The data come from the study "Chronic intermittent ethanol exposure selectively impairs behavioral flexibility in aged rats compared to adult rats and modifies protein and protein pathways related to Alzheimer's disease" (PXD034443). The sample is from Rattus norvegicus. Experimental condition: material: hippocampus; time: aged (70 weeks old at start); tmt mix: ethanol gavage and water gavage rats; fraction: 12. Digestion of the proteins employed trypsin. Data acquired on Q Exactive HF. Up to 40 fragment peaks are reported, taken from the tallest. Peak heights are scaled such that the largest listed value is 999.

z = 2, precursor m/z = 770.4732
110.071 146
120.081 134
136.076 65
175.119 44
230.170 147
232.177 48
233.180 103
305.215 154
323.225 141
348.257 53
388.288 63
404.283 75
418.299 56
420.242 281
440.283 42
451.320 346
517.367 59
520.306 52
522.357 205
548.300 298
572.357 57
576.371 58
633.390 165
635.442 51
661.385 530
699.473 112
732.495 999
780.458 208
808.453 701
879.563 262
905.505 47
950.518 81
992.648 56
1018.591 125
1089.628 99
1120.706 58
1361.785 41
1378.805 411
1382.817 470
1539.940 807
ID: (+304.21)-DQLFPLAK(+304.21) (prob. 0.99)
Molecular formula: C60[13C]14H120N12[15N]4O18 | Calculated mass: 1538.9318 Da | Intensity explained: 72% | Protein match: Nitric oxide synthase 1 (Nos1, P29476) | Precursor neutral mass: 1538.932 Da
Fragment matches: y1 (451.320), y2 (522.357), y3 (635.442), y4 (732.495), y5 (879.563), y5^2 (440.283), y6 (992.648), y7 (1120.706), b1 (420.242), b2 (548.300), b3 (661.385), b4 (808.453), b5 (905.505), b6 (1018.591), b7 (1089.628), a2 (520.306), a3 (633.390), a4 (780.458), precursor (1539.940), immonium F (120.081), tag ion (305.215)